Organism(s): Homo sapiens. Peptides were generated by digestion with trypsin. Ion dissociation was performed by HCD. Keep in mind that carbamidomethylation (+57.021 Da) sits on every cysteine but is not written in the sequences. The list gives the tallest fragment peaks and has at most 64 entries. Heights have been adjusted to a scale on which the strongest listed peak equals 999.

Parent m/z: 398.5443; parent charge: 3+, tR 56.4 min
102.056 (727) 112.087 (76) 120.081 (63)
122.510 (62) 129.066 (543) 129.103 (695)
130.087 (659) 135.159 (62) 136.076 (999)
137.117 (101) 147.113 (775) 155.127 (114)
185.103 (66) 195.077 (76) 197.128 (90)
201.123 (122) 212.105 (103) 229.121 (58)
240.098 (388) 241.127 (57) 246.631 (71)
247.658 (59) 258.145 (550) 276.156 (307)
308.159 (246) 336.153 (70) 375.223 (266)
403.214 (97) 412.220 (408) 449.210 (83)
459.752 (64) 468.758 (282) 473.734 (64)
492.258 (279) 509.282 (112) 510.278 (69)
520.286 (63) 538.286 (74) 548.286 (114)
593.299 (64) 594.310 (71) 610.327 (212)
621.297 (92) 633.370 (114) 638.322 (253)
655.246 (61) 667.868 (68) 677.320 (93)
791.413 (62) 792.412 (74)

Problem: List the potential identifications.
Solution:
- EQLREYVEK (prob. 99%)

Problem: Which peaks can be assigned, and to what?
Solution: 102.056 = a(1), 112.087 = imm. R-NH3, 129.103 = y(1)-H2O, 130.087 = y(1)-NH3, 136.076 = imm. Y, 147.113 = y(1), 240.098 = b(2)-H2O, 258.145 = y(2)-H2O, 276.156 = y(2), 375.223 = y(3), 403.214 = y(6)-H2O++, 412.220 = y(6)++, 459.752 = y(7)-H2O++, 468.758 = y(7)++, 509.282 = b(4)-H2O, 538.286 = y(4), 548.286 = REYV internal, 638.322 = b(5)-H2O

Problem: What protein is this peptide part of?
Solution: Symplekin (SYMPK, Q92797), residues 743 to 751.

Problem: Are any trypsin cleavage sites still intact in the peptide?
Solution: After R4; 1 in total.

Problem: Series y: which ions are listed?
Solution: y1, y2, y3, y4, y6 and y7.

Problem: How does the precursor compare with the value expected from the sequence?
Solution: The calculated m/z is 398.5435, so the error is +1.9 ppm.